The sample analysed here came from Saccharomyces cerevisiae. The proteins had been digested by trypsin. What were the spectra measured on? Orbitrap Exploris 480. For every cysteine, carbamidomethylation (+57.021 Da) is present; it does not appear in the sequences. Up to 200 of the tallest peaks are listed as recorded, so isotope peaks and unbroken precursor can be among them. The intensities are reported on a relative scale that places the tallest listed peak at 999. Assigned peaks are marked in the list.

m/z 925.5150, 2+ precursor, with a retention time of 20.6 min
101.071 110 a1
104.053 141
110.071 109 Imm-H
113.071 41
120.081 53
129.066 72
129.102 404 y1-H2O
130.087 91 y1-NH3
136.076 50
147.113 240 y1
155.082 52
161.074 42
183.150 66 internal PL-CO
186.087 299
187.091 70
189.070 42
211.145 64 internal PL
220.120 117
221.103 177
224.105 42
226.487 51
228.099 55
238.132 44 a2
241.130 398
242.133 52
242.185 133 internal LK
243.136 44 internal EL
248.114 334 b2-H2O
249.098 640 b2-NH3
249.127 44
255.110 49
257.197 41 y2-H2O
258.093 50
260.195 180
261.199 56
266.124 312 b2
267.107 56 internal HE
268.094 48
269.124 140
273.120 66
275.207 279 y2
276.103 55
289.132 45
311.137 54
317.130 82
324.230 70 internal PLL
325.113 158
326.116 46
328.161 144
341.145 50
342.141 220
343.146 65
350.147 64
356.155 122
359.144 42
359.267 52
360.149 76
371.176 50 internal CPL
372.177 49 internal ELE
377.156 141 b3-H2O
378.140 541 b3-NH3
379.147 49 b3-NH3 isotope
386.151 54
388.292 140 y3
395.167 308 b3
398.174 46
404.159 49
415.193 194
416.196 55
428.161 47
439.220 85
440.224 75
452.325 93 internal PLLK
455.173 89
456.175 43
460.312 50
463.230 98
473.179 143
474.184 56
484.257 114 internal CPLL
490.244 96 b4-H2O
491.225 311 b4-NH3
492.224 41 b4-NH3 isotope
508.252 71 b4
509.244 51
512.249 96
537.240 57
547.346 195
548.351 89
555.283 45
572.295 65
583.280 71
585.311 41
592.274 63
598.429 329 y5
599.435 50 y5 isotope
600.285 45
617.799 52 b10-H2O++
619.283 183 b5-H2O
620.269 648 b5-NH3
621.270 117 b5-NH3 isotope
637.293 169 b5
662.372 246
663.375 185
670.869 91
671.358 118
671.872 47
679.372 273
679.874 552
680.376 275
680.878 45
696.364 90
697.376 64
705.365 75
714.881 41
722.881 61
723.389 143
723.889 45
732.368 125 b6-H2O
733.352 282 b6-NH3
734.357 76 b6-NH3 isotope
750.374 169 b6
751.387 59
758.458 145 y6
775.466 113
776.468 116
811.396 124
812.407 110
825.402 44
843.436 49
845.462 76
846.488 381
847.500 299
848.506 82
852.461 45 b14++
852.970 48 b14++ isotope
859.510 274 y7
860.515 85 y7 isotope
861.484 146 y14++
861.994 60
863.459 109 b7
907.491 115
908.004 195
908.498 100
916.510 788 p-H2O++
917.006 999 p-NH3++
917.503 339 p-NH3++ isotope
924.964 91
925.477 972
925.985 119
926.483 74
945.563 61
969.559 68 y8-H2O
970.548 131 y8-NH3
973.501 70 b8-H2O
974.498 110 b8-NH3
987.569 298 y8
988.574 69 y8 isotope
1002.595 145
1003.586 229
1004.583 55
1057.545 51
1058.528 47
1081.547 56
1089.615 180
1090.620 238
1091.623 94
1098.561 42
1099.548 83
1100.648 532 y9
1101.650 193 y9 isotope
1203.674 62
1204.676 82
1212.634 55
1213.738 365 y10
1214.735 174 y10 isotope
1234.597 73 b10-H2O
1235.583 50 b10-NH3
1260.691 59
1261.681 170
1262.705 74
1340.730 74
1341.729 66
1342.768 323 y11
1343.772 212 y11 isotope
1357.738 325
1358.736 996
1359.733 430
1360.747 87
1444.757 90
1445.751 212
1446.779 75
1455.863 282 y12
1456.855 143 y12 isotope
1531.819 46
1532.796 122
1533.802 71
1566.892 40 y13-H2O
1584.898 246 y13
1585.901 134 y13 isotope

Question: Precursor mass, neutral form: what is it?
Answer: The neutral mass is 1849.015 Da, from (m/z − 1.00728) × 2.

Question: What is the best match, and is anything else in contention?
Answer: QHELEILQTCPLLKK
Posterior probability: 0.99

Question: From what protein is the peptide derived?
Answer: Protein DIA2 (DIA2, Q08496), residues 355 to 369.